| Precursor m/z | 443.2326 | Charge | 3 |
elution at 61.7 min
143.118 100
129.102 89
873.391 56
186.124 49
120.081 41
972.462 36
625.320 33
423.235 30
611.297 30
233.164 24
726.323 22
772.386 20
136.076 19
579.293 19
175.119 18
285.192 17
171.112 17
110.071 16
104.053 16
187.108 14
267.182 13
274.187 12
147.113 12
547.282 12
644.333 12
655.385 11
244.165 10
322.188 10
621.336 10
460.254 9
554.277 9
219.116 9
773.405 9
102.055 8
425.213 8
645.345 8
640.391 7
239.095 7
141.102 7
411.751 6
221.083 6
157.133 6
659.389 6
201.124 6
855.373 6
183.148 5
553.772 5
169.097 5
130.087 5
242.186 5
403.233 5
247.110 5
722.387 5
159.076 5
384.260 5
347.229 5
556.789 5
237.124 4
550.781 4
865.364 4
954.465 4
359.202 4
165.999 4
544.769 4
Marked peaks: 175.119 = y1 +R, 322.188 = y2 +F, 423.235 = y3 +T, 554.277 = y4 +M, 611.297 = y5 +G, 726.323 = y6 +D, 873.391 = y7 +F, 972.462 = y8 +V, 550.781 = y9++ +K, 579.293 = y10++ +G, 171.112 = b2 +AV, 359.202 = b7++, 143.118 = a2, 186.124 = internal GK, 285.192 = internal VGK, 384.260 = internal VGKV, 104.053 = immonium M, 120.081 = immonium F
Matches:
  AVGKVFDGMTFR: very high
PTMs: none
Molecular formula: C60H94N16O16S
Matched intensity: 49%
Observed mass: 1326.676 Da
Residues the ladder does not order: A1-V2

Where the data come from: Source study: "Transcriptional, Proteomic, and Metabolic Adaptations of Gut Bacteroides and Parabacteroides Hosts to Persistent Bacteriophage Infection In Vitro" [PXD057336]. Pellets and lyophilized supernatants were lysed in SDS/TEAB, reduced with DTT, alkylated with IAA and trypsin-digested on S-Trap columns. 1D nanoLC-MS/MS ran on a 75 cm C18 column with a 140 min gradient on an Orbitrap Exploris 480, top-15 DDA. The peptides result from digestion with trypsin. Which instrument and fragmentation? Orbitrap Exploris 480 and HCD.